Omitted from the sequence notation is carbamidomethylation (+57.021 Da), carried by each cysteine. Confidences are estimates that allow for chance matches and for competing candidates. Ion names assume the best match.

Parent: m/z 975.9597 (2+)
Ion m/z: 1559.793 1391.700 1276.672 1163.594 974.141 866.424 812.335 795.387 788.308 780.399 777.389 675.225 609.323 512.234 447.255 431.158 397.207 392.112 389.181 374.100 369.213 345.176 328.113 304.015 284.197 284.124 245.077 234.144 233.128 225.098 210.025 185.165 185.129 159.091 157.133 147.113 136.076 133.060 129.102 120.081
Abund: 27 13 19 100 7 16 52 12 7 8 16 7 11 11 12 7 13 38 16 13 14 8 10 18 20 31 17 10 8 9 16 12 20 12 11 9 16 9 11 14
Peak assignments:
ion	m/z
y1 +K	147.113
y2 +S	234.144
y5 +FVE	609.323
y7 +AD	795.387
y8 +A	866.424
y11 +PSL	1163.594
y12 +L	1276.672
y13 +D	1391.700
y15 +PA	1559.793
y15^2+	780.399
b2 +DE	245.077
b3 +M[Oxidation]	392.112
b6 +PAD	675.225
b7 +L	788.308
y1-H2O	129.102
y3-H2O	345.176
b3-CH4SO	328.113
b3-H2O	374.100
internal-LA-CO	157.133
internal-LA	185.129
internal-PAD	284.124
internal-PSLA	369.213
internal-PADL	397.207
internal-M[Oxidation]PAD	431.158
immonium F	120.081
ID: DEM[Oxidation]PADLPSLAADFVESK (confident)
Modified residues: oxidation on M3 | Chemical formula: C84H131N19O32S | Monoisotopic mass: 1949.8928 Da | Error: +6.2 ppm | Bonds covered: 10 of 17 | Protein: Albumin (ALB, P02768)

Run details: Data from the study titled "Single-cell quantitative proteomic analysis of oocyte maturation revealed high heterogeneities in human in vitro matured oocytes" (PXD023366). The sample material stems from Homo sapiens. Conditions of this sample: material: oocyte (single cell); time: metaphase II; treatment: in vivo maturation. Protein digestion was performed with trypsin. For these measurements the instrument was Q Exactive HF and fragmentation was done by HCD.